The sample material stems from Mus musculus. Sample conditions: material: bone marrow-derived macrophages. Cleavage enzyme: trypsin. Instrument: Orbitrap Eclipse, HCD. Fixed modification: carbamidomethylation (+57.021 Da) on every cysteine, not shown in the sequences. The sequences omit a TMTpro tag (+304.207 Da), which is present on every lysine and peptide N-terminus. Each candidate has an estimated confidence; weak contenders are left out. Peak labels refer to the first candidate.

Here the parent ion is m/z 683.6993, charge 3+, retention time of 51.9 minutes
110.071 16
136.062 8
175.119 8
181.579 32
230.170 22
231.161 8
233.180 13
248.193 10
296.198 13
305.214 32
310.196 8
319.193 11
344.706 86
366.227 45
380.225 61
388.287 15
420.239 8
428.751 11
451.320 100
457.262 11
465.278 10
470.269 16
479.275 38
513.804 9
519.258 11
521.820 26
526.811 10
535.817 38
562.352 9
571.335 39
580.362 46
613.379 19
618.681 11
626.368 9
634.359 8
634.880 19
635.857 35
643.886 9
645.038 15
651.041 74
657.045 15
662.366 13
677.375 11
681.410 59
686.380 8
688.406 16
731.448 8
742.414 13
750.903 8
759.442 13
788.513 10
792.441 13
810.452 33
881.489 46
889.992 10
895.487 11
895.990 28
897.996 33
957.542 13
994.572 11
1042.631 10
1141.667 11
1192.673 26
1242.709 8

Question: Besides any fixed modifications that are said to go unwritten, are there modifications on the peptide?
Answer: Yes: phosphorylation on S4.

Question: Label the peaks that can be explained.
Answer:
b1 2+ 231.161
cleaved tag 305.214
b3 2+ 310.196
b4-H3PO4 2+ 344.706
b5-H3PO4 2+ 380.225
b6-H3PO4 2+ 428.751
y1 451.320
b7-H3PO4 2+ 479.275
b7-H2O 2+ 519.258
b8-H3PO4 2+ 535.817
y2-H2O 562.352
b9-H3PO4 2+ 571.335
y2 580.362
b10-H3PO4 2+ 635.857
parent-H3PO4 3+ 651.041
y3 681.410
b11-H3PO4 2+ 686.380
b4-H3PO4 688.406
b12-H3PO4 2+ 750.903
b5-H3PO4 759.442
y4-H2O 792.441
y4 810.452
y5 881.489
b7-H3PO4 957.542
y6 994.572
b9-H3PO4 1141.667
y8 1192.673

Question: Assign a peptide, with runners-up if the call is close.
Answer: RSAS[Phospho]APTLAETEK
ID confidence: 99%
Also possible: none

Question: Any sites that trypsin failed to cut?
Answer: Missed cleavages: 1; C-terminal to R1.

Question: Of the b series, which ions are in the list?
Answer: b1 and b3.